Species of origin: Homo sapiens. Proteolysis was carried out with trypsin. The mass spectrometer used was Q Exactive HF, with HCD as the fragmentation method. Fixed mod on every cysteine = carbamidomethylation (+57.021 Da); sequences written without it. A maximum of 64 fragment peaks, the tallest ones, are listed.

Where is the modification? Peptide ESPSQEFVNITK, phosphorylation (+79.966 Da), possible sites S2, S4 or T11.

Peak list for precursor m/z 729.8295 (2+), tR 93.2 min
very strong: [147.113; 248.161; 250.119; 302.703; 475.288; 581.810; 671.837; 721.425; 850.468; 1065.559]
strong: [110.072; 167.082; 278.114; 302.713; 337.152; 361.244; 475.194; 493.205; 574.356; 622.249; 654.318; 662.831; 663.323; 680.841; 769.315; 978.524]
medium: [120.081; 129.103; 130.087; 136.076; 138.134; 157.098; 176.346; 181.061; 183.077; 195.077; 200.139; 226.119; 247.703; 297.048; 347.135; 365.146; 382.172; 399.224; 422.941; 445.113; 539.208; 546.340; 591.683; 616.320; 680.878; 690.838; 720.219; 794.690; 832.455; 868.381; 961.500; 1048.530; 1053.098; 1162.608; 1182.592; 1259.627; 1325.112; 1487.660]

Placement on S2 fits y10^2+ at 581.810, y9 at 1065.559 and y10 at 1162.608; placement on S4 does not. When tested against y2 at 248.161, y4 at 475.288 and y6 at 721.425, the placement at S2 holds and the placement at T11 does not. The site is S2, that is, ES(+79.97)PSQEFVNITK.

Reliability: 99%
Fragment annotation: 248.16 [y2] | 475.29 [y4] | 721.43 [y6] | 1065.56 [y9] | 581.81 [y10^2+] | 850.47 [y7] | 147.11 [y1] | 574.36 [y5] | 978.52 [y8] | 680.84 [precursor-H3PO4^2+] | 361.24 [y3] | 832.46 [y7-H2O] | 129.10 [y1-H2O] | 130.09 [y1-NH3] | 961.50 [y8-NH3] | 1162.61 [y10] | 720.22 [b6-H2O] | 120.08 [immonium F] | 1048.53 [y9-NH3] | 297.05 [b2] | 616.32 [y11-H3PO4^2+]